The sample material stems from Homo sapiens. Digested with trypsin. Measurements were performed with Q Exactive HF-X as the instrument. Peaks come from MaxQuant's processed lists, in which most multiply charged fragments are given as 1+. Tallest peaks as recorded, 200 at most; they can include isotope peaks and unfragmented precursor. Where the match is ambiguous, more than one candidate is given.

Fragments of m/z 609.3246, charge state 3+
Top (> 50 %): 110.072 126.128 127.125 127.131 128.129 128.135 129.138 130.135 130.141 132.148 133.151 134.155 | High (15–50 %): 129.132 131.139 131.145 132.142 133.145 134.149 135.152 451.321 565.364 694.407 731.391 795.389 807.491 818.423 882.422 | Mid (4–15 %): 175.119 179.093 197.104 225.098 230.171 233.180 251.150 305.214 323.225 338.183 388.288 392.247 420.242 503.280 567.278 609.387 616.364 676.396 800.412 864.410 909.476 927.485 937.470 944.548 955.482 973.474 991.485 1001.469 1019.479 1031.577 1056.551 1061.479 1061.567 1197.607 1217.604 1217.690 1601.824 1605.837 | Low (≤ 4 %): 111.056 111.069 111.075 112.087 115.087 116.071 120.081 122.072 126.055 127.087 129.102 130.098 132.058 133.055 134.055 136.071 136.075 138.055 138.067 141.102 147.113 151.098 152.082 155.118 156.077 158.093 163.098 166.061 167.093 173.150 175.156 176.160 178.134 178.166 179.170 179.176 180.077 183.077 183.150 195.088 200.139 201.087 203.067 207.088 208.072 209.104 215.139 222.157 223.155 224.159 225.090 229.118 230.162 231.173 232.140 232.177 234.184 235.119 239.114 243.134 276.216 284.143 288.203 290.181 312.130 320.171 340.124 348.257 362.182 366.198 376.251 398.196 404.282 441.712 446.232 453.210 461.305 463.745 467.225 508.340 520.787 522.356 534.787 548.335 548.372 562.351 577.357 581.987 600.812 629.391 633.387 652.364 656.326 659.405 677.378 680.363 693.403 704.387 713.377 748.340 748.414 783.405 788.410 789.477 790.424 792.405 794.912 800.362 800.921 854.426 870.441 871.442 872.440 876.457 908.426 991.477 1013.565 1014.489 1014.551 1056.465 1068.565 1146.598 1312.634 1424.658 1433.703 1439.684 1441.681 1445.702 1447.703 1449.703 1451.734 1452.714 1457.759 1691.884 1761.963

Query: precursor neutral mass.
1824.952 Da. Working: subtract the proton mass 1.00728 from the m/z, then multiply by 3.

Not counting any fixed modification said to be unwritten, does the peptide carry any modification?
Yes; a TMTpro tag on the N-terminus, oxidation on M2 and a TMTpro tag on K10.

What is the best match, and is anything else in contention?
[TMTpro]-DM[Oxidation]LDSHLENK[TMTpro]
P(correct): 99%

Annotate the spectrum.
{"110.072": "H immonium", "111.075": "H immonium+i", "126.128": "tag reporter", "127.125": "tag reporter", "127.131": "tag reporter", "128.129": "tag reporter", "128.135": "tag reporter", "129.132": "tag reporter", "129.138": "tag reporter", "130.135": "tag reporter", "130.141": "tag reporter", "131.139": "tag reporter", "131.145": "tag reporter", "132.142": "tag reporter", "132.148": "tag reporter", "133.145": "tag reporter", "133.151": "tag reporter", "134.149": "tag reporter", "134.155": "tag reporter", "135.152": "tag reporter", "197.104": "int(SH-CO)", "203.067": "int(DS)", "207.088": "int(SH-H2O)", "215.139": "int(LE-CO)", "223.155": "int(HL-CO)", "224.159": "int(HL-CO)+i", "225.098": "int(SH)", "229.118": "int(LD)", "243.134": "int(LE)", "251.150": "int(HL)", "305.214": "cleaved tag", "320.171": "int(SHL-H2O)", "338.183": "int(SHL)", "340.124": "int(DSH)", "392.247": "a1", "420.242": "b1", "451.321": "y1", "453.210": "int(LDSH)", "467.225": "int(SHLE)", "503.280": "b2-CH4SO", "548.335": "y2-NH3", "565.364": "y2", "567.278": "b2", "616.364": "b3-CH4SO", "652.364": "a3", "676.396": "y3-H2O", "677.378": "y3-NH3", "680.363": "b3", "694.407": "y3", "731.391": "b4-CH4SO", "789.477": "y4-H2O", "795.389": "b4", "807.491": "y4", "818.423": "b5-CH4SO", "854.426": "a5", "864.410": "b5-H2O", "882.422": "b5", "944.548": "y5", "955.482": "b6-CH4SO", "991.485": "a6", "1001.469": "b6-H2O", "1013.565": "y6-H2O", "1014.551": "y6-NH3", "1019.479": "b6", "1031.577": "y6", "1068.565": "b7-CH4SO", "1197.607": "b8-CH4SO"}